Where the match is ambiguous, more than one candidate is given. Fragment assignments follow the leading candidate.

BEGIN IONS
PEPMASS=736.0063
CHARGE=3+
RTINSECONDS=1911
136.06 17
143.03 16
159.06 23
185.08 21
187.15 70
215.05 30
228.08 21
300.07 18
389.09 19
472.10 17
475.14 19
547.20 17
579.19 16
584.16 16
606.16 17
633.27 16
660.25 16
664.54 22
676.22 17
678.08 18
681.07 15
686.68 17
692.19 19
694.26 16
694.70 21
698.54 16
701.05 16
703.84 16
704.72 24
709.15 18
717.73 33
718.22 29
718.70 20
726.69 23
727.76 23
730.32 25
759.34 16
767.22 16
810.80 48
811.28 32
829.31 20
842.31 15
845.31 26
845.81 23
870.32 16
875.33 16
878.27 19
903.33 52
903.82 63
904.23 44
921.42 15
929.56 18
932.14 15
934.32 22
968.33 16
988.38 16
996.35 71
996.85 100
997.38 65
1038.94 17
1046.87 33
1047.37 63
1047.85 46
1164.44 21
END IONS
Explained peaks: {"y4": 475.14, "y10": 1164.44, "y13^2+ +GNV": 717.73, "y14^2+ +V": 767.22, "y15^2+ +S": 810.80, "y16^2+ +Q": 875.33, "y17^2+ +G": 903.82, "y18^2+ +E": 968.33, "y19^2+ +G": 996.85, "y20^2+ +T": 1047.37, "y20^3+": 698.54, "b2 +IT": 215.05, "b9": 829.31, "b10^2+ +N": 472.10, "y6-NH3": 759.34, "a2": 187.15, "y10^3+ or y6^2+": 389.09, "p-H2O^3+": 730.32, "imm W": 159.06}
Hits:
#1 ITGEGQSVGNVTGDDWDRGDK (99%)
Modified residues: none
Chemical formula: C90H140N28O37
Calculated monoisotopic mass: 2204.9934 Da
Explained intensity: 38%
Bond coverage: 12 of 20
Neutral mass: 2204.997 Da
Order not fixed by the main ion series: T12-D17, R18-K21

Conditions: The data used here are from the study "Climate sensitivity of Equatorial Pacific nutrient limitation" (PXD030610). Recorded for this sample: organism: marine plankton community; material: filtered near-surface seawater particles. Protease for the digest: trypsin. Mass spectrometer used: Orbitrap Fusion. Fragment tolerance: 0.5 m/z.